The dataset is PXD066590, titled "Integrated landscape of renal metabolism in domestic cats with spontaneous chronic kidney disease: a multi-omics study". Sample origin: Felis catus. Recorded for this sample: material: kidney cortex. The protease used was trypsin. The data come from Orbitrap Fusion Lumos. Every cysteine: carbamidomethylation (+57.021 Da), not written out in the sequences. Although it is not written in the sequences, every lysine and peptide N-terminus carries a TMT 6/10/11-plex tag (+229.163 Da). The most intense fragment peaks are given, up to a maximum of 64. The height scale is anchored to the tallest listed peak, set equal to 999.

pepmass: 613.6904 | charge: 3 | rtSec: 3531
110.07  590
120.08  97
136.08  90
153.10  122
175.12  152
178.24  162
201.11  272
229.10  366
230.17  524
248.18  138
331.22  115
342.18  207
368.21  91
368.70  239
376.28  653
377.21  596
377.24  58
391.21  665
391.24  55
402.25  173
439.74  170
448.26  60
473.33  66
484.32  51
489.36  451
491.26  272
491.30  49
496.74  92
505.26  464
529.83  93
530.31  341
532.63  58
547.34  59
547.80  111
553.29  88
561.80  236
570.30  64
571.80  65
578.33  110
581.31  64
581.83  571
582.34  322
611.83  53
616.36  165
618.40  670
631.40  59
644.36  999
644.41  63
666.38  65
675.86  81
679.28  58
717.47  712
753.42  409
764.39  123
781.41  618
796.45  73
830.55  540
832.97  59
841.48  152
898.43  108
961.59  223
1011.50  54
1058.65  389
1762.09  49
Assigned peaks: 110.07 H immonium; 201.11 int. PM-CO; 229.10 int. PM; 230.17 tag ion; 331.22 b1; 342.18 int. PML; 376.28 y1; 391.21 b5^2+; 402.25 b2; 439.74 b6^2+; 489.36 y2; 496.74 b7-NH3^2+; 505.26 b7^2+; 529.83 y7^2+; 530.31 b3; 553.29 b8-NH3^2+; 561.80 b8^2+; 570.30 int. PMLVE; 616.36 a4; 618.40 y3; 644.36 b4; 675.86 b10^2+; 717.47 y4; 753.42 a5; 764.39 b5-NH3; 781.41 b5; 830.55 y5; 961.59 y6; 1058.65 y7
Best match: TAQNHPMLVELK
Probability correct: 99%
Lower-ranked matches: none in contention
Chemical formula: C76[13C]8H141N19[15N]2O22S | Precursor mass error: +0.2 ppm | Intensity explained: 70% | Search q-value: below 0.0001 | Protein's organism: Felis catus